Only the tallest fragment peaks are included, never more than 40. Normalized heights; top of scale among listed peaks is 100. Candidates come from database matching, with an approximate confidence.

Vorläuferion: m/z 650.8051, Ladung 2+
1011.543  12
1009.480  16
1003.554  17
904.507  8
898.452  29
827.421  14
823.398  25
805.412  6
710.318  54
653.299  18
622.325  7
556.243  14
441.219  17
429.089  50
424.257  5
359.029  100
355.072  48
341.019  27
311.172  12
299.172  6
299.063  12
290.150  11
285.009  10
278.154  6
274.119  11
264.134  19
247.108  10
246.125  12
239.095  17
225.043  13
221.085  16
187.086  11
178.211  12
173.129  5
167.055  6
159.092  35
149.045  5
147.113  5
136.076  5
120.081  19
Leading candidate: QYWLGPN(deam)YMK (99%)
Precursor mass error: -0.1 ppm; Share of listed intensity explained: 31%; Backbone bonds with an ion: 8 of 9; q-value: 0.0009; Residues whose order the peaks leave open: Q1-Y2
Peak labels: Imm-Y = 136.076; y1+ = 147.113; Imm-W = 159.092; a2+ = 264.134; b2-H2O+ = 274.119; y2+ = 278.154; y3+ = 441.219; y4+ = 556.243; y5+ = 653.299; y6+ = 710.318; y7+ = 823.398; y8+ = 1009.480

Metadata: The study covers Spodoptera frugiperda and Trichoplusia ni. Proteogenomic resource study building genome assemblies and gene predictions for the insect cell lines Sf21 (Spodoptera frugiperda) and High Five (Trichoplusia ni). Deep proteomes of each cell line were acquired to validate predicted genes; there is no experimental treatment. Experimental condition: strain: High Five; material: cells; extract: tryptic peptides, high pH reversed-phase prefractionated; method: MaxQuant Andromeda peak list, HCD FTMS. For digestion, trypsin was used. Peaks come from MaxQuant's processed lists, in which most multiply charged fragments are given as 1+.